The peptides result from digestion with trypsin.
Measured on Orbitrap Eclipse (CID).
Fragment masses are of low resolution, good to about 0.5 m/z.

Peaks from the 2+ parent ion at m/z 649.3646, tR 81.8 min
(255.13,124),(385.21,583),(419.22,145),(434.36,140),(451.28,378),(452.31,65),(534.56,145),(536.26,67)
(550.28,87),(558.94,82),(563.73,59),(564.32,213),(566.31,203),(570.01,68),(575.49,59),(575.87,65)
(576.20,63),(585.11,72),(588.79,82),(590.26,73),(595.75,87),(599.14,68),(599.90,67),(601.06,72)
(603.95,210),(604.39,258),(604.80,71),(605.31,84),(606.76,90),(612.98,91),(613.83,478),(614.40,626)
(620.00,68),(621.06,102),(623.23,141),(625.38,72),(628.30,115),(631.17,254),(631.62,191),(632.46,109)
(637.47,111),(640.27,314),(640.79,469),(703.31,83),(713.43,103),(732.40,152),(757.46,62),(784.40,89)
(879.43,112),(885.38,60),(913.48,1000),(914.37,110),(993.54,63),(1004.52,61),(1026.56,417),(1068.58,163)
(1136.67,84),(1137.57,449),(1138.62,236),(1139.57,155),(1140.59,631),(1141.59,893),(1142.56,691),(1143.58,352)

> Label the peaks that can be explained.
mz,ion
385.21,y3 +IPR
732.40,y6 +FAE
879.43,y7 +F
419.22,b1 +[+304.2071]-N
566.31,b2 +F
713.43,b3 +F
784.40,b4 +A
913.48,b5 +E
1026.56,b6 +I
255.13,y2-NH3
885.38,a5
640.79,prec-H2O++
914.37,b5 M+1

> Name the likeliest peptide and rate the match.
1) [+304.2071]-NFFAEIPR (prob. 99%)

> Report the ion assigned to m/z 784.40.
m/z 784.40 is assigned as b4, that is, the first 4 residues (NFFA), charge 1+.

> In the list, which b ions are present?
b1, b2, b3, b4, b5 and b6.

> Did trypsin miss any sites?
No site was missed.

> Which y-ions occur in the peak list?
y3, y6 and y7.